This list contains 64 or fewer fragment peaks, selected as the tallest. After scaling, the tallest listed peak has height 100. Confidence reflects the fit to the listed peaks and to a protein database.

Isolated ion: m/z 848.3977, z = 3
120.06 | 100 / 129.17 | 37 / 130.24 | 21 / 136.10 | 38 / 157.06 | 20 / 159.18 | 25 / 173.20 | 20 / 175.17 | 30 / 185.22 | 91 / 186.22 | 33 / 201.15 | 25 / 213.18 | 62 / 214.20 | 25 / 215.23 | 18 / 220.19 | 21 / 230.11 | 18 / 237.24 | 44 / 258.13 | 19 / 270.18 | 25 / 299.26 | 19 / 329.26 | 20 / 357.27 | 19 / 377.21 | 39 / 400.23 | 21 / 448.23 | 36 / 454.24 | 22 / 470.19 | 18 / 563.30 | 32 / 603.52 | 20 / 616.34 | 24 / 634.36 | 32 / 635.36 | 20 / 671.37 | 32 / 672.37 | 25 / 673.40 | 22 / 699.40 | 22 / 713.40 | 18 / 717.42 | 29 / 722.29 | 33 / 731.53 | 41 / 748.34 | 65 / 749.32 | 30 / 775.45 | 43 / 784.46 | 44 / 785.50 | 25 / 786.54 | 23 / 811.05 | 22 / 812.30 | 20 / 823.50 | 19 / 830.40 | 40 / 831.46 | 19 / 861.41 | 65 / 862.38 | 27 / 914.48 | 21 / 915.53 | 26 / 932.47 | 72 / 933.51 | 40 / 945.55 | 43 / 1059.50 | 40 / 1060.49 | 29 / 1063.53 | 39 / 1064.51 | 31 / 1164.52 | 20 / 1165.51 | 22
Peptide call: KAAM(+15.99)ANSFC(+57.02)EVSLQPYGVFN(+0.98)HR, probability 25% / KAAM(+15.99)ANSFC(+57.02)EVSLQ(+0.98)PYGVFNHR, probability 15%
Localization is not certain.
Explained peaks, assuming the first: y1 175.17 | y10++ 616.34 | y18++ 1063.53 | b4-H2O 400.23 | y1-H2O or y2++ 157.06 | b13++ or y6-NH3 713.40 | immonium F 120.06 | immonium Y 136.10

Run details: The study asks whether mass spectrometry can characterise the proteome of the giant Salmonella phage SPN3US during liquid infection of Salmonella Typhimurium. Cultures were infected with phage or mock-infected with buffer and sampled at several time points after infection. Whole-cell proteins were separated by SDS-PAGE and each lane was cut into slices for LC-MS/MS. Experimental condition: organism: Salmonella enterica serovar Typhimurium; material: cells; medium: M9CA medium with glucose. Proteolysis: trypsin. Measured on Orbitrap Fusion Lumos. Fragment m/z values are accurate only to about 0.5.